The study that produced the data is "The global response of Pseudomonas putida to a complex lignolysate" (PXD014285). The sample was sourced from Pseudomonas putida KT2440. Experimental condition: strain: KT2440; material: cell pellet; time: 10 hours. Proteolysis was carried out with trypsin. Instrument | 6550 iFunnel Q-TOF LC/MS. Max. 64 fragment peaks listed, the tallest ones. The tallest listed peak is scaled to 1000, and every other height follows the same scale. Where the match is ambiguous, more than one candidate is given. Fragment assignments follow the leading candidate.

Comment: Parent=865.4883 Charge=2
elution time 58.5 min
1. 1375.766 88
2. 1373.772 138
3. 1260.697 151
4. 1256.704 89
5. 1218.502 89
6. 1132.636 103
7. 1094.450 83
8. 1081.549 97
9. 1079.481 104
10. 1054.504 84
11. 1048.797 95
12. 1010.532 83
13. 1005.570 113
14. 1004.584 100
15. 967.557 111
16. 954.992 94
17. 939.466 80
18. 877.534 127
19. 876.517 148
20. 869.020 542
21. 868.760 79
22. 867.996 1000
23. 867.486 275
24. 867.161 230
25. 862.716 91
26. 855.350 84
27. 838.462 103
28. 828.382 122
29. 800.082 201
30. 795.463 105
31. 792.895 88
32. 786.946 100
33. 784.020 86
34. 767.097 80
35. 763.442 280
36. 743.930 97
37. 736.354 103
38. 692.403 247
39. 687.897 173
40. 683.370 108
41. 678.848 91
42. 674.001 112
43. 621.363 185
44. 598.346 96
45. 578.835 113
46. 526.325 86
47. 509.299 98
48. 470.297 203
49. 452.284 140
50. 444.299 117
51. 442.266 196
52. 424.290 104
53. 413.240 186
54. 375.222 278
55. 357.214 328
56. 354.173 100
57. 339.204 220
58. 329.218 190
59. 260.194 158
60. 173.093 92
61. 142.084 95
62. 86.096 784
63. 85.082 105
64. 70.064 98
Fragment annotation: 86.096 L/I immonium; 260.194 y2; 329.218 a4; 339.204 b4-H2O; 357.214 b4; 375.222 y3; 452.284 b5-H2O; 470.297 b5; 598.346 b6; 621.363 y5; 692.403 y6; 743.930 y13 2+; 763.442 y7; 876.517 y8; 967.557 b9; 1004.584 y9; 1132.636 y10; 1256.704 b12; 1260.697 y11; 1373.772 y12
Top hit: AATILQQQLAAFVDLK, probability 0.99
Calculated mass: 1728.9774 Da
Error: -8.9 ppm
Matched intensity: 39%
Backbone bonds with an ion: 12 of 15
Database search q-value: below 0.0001
Protein: DNA-directed RNA polymerase subunit alpha (rpoA, Q88QL1)
Neutral mass: 1728.962 Da